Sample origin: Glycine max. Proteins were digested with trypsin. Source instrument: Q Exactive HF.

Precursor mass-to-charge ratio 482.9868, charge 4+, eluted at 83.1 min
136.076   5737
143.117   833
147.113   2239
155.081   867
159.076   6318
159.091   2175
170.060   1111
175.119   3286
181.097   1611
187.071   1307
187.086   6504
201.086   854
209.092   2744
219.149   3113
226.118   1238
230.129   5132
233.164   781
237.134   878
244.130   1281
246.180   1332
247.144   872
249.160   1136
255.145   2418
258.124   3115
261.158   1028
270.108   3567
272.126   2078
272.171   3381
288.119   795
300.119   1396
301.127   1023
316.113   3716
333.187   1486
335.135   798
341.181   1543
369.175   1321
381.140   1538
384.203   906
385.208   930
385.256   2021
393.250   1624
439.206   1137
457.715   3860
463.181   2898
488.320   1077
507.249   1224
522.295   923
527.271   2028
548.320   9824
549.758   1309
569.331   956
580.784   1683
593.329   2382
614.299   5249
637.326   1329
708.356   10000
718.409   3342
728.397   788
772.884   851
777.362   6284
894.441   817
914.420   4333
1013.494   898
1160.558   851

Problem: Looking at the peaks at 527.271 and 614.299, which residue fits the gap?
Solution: The gap comes to 87.028. The residue that fits is serine (S), residue mass 87.032.

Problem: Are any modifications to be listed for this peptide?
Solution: No, none.

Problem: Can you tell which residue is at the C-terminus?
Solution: R, arginine.

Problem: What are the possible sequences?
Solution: SAEPGDVLFVHYSGHGTR 99%

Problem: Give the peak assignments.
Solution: {"175.119": "y1", "333.187": "y3", "527.271": "y5", "614.299": "y6", "777.362": "y7", "914.420": "y8", "457.715": "y8^2", "1013.494": "y9", "507.249": "y9^2", "1160.558": "y10", "580.784": "y10^2", "637.326": "y11^2", "772.884": "y14^2", "159.076": "b2", "288.119": "b3", "270.108": "b3-H2O", "272.126": "GDV internal", "369.175": "PGDV internal", "384.203": "FVH internal", "385.208": "GDVL internal", "136.076": "immonium Y"}

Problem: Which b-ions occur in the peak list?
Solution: b2 and b3.

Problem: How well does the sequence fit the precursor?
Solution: Against the calculated m/z of 482.9867, the error is +0.2 ppm.